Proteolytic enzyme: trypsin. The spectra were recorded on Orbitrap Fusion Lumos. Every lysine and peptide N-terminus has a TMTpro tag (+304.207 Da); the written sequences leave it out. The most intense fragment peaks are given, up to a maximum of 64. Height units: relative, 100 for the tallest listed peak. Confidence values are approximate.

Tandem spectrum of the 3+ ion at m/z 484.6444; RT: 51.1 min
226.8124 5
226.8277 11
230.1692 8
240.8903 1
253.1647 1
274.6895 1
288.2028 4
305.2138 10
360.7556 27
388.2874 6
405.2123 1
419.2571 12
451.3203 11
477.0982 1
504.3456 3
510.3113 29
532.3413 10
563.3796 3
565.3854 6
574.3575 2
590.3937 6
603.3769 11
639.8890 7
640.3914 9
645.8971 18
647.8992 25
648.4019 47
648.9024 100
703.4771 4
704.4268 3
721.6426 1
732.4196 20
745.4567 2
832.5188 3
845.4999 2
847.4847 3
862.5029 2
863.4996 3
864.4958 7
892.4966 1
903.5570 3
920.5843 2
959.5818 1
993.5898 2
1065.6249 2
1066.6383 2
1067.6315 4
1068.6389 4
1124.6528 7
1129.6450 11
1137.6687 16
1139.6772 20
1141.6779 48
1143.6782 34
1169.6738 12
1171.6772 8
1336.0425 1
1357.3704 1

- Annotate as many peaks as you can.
  tag ion 305.2138; y3²⁺ 360.7556; b1 419.2571; y1 451.3203; a2 504.3456; b2 532.3413; y2-NH3 590.3937; b3 603.3769; y3-NH3 703.4771; a4 704.4268; b4 732.4196; y4-NH3 832.5188; b5 845.4999; y5-NH3 903.5570; y5 920.5843

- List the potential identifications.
  NIAELRK
Chance of being right: 98%
Other candidates: none